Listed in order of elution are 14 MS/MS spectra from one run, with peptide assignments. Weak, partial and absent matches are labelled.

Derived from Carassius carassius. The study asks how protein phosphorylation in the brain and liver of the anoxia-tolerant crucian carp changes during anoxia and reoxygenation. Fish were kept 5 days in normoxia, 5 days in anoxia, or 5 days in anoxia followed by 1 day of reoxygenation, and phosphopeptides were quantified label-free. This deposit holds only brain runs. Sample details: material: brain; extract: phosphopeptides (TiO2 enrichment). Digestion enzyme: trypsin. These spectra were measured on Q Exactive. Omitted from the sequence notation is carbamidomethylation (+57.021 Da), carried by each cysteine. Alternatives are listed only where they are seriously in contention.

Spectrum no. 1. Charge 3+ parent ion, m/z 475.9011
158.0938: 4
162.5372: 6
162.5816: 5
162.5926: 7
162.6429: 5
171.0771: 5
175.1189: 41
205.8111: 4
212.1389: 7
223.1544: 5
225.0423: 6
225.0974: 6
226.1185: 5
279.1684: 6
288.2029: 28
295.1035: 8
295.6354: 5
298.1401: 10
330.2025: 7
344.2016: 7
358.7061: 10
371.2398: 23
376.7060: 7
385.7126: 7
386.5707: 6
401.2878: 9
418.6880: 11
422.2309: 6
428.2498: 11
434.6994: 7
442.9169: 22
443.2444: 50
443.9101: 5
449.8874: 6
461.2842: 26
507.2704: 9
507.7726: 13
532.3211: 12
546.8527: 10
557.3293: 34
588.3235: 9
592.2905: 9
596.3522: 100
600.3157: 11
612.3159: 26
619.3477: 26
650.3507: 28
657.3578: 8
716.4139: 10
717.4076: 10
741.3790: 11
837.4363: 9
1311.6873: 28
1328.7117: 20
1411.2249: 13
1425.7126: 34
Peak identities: 175.1189: y1+ +R, 461.2842: y4+ +GTK, 532.3211: y5+ +A, 619.3477: y6+ +S, 716.4139: y7+ +P, 358.7061: y7++, 158.0938: b2++ +KW, 507.2704: y10-H3PO4++, 600.3157: y11-H3PO4++, 612.3159: b5-H3PO4+, 443.2444: p-H3PO4+++
Peptide matches: {"KWVS(+79.97)EPSAGTKR": "confident"}

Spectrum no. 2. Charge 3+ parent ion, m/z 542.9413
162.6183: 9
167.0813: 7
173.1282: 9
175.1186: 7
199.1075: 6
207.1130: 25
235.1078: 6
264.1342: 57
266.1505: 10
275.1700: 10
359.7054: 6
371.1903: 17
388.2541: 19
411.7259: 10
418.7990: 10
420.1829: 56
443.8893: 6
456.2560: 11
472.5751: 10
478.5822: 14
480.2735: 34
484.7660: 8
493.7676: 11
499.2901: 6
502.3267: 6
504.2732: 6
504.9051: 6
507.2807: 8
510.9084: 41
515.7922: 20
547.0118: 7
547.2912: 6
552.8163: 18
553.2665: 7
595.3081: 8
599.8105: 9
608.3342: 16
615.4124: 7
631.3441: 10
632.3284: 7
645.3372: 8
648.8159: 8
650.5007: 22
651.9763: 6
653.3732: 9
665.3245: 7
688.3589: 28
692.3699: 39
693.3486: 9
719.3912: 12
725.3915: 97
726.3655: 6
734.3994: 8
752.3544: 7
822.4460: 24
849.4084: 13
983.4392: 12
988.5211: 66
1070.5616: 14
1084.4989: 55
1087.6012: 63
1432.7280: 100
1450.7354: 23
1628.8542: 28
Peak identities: 175.1186: y1+ +R, 631.3441: y11++, 688.3589: y13++ +GG, 1432.7280: y14+ +G, 692.3699: b8+, 456.2560: y4-NH3+
Peptide matches: {"GHGGGRGLYSPDGLQR": "possible"}

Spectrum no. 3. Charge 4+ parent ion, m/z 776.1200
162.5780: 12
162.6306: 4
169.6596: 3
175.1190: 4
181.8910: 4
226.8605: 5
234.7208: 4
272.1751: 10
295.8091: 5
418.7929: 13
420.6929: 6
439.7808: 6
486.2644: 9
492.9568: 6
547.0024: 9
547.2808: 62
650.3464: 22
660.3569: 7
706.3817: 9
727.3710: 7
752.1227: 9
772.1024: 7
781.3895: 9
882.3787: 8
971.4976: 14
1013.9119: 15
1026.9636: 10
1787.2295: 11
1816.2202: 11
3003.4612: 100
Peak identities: 175.1190: y1+ +R, 547.2808: y5+, 660.3569: y6+ +I, 971.4976: y9+ +PDV, 486.2644: y9++, 706.3817: y13++, 781.3895: b7-H3PO4+
Peptide matches: {"RAQS(+79.97)LENLDDTETHPSQKPDVIPSSTR": "possible"}

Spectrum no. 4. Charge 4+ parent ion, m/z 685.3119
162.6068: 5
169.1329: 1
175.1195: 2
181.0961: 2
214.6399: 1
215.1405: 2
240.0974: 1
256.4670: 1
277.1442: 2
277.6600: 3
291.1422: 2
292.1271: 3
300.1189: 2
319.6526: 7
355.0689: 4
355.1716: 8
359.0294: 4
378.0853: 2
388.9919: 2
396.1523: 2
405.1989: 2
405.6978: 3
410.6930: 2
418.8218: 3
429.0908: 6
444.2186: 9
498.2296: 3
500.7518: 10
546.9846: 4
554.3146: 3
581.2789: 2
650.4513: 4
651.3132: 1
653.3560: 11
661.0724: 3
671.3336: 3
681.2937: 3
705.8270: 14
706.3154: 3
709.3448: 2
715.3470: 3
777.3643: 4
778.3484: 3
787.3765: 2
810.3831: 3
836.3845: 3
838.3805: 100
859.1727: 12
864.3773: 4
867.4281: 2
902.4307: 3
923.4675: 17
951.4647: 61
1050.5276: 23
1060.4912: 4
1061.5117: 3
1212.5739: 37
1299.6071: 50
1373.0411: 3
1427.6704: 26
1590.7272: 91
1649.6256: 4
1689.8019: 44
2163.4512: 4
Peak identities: 175.1195: y1+ +R, 214.6399: y3++ +PR, 444.2186: b4+, 581.2789: b5+ +H, 291.1422: b5++, 319.6526: b6++ +G, 709.3448: b7+ +A, 355.1716: b7++, 838.3805: b8+ +E, 951.4647: b9+ +I, 1050.5276: b10+ +V, 405.1989: b11+++ +Y, 671.3336: b12++ +Q, 554.3146: y5-H3PO4+, 277.6600: y5-H3PO4++, 500.7518: y9-H3PO4++, 1212.5739: y11-H3PO4+, 1299.6071: y12-H3PO4+, 1427.6704: y13-H3PO4+, 1590.7272: y14-H3PO4+, 1689.8019: y15-H3PO4+, 410.6930: b8-H2O++, 810.3831: a8+, 923.4675: a9+, 292.1271: int. YQ, 300.1189: int. SPD
Peptide matches: {"ARTDHGAEIVYQSPDISMDGS(+79.97)PRR": "probable"}

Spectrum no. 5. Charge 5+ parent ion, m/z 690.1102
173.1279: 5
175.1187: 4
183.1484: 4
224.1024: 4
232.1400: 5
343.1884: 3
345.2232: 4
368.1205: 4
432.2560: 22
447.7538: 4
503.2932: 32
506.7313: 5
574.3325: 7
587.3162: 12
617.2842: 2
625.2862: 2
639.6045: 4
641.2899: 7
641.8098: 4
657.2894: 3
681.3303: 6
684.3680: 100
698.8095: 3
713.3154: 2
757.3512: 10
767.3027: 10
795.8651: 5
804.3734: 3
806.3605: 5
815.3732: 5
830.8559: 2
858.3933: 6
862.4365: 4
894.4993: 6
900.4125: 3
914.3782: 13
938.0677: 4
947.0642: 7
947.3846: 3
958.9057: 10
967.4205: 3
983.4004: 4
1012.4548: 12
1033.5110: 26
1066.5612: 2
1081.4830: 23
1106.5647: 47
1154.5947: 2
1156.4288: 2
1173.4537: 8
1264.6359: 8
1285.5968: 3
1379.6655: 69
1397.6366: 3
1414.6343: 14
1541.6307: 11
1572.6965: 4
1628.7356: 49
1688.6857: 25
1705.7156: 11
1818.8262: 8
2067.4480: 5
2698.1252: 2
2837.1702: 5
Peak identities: 175.1187: y1+ +R, 232.1400: y2+ +G, 345.2232: y3+ +L, 432.2560: y4+ +S, 503.2932: y5+ +A, 574.3325: y6+ +A, 1033.5110: y10+, 1285.5968: y12+ +DH, 1414.6343: y13+ +E, 757.3512: y14++ +V, 1628.7356: y15+ +D, 1705.7156: b14+, 967.4205: b16++ +LD, 1081.4830: b18++ +VE, 698.8095: y13-H2O++, 806.3605: y15-NH3++, 1541.6307: b13-NH3+, 1688.6857: b14-NH3+, 804.3734: b14-H3PO4++, 958.9057: b16-NH3++, 368.1205: int. VTS(+79.97)
Peptide matches: {"QMHHVTS(+79.97)LDRGSEFLDVEDHPTCTAASLGR": "unlikely", "QMHHVTSLDRGS(+79.97)EFLDVEDHPTCTAASLGR": "unlikely", "QMHHVT(+79.97)SLDRGSEFLDVEDHPTCTAASLGR": "unlikely"}
The site of the modification is ambiguous.

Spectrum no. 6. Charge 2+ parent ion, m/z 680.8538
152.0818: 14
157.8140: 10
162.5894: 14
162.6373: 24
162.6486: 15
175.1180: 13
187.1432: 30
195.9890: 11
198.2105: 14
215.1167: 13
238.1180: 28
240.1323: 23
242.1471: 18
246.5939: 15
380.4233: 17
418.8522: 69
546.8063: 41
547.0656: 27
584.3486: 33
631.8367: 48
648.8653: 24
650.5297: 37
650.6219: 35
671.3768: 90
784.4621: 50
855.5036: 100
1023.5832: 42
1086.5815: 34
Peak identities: 175.1180: y1+ +R, 584.3486: y5+, 671.3768: y6+ +S, 784.4621: y7+ +L, 855.5036: y8+ +A, 1023.5832: y10+ +PA, 546.8063: y11-H3PO4++, 240.1323: b3-H3PO4+, 242.1471: int. LQ
Peptide matches: {"GLS(+79.97)PAALSPALQR": "confident"}

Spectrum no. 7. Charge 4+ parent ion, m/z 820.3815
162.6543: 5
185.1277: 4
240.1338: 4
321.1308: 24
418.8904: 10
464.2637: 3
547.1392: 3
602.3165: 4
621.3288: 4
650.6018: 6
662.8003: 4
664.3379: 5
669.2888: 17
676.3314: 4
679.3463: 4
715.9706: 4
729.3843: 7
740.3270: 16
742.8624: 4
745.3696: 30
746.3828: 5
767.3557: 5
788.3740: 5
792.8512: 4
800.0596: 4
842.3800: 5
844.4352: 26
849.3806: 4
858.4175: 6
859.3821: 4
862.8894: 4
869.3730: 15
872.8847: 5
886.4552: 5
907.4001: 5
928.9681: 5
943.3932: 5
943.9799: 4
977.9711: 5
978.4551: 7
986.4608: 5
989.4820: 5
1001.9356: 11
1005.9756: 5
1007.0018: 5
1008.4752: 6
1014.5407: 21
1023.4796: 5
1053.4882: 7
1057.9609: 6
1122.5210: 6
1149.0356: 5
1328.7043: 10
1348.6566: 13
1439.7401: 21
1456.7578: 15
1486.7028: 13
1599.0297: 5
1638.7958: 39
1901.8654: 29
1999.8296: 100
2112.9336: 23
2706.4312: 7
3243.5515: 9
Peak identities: 669.2888: y5+, 740.3270: y6+ +A, 869.3730: y7+ +E, 1053.4882: y9+ +AL, 907.4001: b15++, 1999.8296: b17+ +AD, 2112.9336: b18+ +L, 1149.0356: b20++ +LA, 676.3314: y6-CH4SO+, 858.4175: b15-H3PO4++, 1901.8654: b17-H3PO4+
Peptide matches: {"VTQREHSNEHVT(+79.97)ESVADLLALEAPM(+15.99)DYK": "unlikely", "VTQREHSNEHVTES(+79.97)VADLLALEAPM(+15.99)DYK": "unlikely", "VTQREHS(+79.97)NEHVTESVADLLALEAPM(+15.99)DYK": "unlikely", "VT(+79.97)QREHSNEHVTESVADLLALEAPM(+15.99)DYK": "unlikely"}
The site of the modification is ambiguous.

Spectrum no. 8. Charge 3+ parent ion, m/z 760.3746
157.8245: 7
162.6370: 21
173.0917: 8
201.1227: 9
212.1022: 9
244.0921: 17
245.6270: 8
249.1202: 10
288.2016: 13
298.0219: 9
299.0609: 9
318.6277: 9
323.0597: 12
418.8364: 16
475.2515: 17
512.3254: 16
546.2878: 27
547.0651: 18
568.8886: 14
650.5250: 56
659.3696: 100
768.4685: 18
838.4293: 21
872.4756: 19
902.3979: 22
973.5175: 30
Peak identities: 475.2515: y4+, 546.2878: y5+ +A, 659.3696: y6+ +I, 872.4756: y8+ +NV, 973.5175: y9+ +T, 902.3979: b9+, 173.0917: a2+
Peptide matches: {"EAGTTEDVVFEQTNVIADNVK": "probable"}

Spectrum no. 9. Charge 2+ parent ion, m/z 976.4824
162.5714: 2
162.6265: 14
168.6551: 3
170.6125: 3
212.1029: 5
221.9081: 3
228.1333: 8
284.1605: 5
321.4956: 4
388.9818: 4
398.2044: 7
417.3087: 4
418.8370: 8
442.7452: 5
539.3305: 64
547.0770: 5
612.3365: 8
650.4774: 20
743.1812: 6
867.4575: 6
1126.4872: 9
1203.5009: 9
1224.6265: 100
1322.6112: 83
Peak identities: 539.3305: y5+, 1126.4872: y10+, 1322.6112: y12+ +PV, 228.1333: b2+ +VQ, 1224.6265: y12-H3PO4+, 398.2044: b4-H2O+, 612.3365: b6-H2O+, 284.1605: int. PVS
Peptide matches: {"VQTSLTPVSFDAS(+79.97)PPVAR": "possible"}

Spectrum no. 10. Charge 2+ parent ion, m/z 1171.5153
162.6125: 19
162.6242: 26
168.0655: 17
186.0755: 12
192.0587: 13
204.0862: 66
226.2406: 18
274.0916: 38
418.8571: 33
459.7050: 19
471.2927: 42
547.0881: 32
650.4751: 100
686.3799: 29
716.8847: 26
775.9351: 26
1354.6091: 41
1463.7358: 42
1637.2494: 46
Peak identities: 471.2927: y4+, 686.3799: y6+ +SQ, 1463.7358: y13+
Peptide matches: {"YSSCS(+79.97)TIFLDDSTVSQPNLK": "unlikely", "YS(+79.97)SCSTIFLDDSTVSQPNLK": "unlikely", "YSS(+79.97)CSTIFLDDSTVSQPNLK": "unlikely"}
The site of the modification is ambiguous.

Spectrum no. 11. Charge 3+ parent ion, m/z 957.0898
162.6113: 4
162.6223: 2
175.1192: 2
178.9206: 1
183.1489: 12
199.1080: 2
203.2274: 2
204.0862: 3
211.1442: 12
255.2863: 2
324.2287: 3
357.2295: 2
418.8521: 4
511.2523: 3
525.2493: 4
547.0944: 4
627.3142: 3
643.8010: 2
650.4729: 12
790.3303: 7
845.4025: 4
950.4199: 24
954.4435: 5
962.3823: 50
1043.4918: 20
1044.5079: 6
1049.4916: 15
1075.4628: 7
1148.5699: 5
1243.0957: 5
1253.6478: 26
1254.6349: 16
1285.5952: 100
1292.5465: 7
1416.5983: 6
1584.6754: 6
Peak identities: none made
Peptide matches: no confident match

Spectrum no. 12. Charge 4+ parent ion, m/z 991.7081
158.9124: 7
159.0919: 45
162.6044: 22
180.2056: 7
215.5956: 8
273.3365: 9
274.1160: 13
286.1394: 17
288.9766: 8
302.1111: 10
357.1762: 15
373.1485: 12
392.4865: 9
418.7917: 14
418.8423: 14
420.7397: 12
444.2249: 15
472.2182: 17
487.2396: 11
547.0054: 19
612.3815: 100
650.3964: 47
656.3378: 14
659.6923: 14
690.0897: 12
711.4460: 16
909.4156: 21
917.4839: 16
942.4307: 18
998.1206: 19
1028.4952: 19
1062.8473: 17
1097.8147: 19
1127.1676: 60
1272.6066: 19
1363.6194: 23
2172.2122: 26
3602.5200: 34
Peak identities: none made
Peptide matches: no reliable match

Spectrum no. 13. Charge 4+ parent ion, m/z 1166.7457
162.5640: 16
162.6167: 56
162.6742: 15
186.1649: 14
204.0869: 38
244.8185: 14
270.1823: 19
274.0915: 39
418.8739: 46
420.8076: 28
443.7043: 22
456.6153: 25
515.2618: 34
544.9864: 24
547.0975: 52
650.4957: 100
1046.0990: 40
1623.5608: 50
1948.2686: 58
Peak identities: none made
Peptide matches: none found

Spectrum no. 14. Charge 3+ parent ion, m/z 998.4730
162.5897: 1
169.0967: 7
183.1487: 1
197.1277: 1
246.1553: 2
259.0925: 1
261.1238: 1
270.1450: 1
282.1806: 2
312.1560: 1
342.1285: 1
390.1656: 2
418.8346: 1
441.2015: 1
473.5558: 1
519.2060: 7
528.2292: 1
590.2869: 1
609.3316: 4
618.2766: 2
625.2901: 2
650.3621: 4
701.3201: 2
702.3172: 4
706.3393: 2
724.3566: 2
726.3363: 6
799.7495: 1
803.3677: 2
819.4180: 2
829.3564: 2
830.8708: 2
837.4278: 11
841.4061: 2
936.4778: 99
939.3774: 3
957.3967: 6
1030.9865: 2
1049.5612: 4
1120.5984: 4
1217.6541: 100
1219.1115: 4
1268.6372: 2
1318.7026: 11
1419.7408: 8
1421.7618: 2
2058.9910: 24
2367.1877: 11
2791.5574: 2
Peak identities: none made
Peptide matches: not identified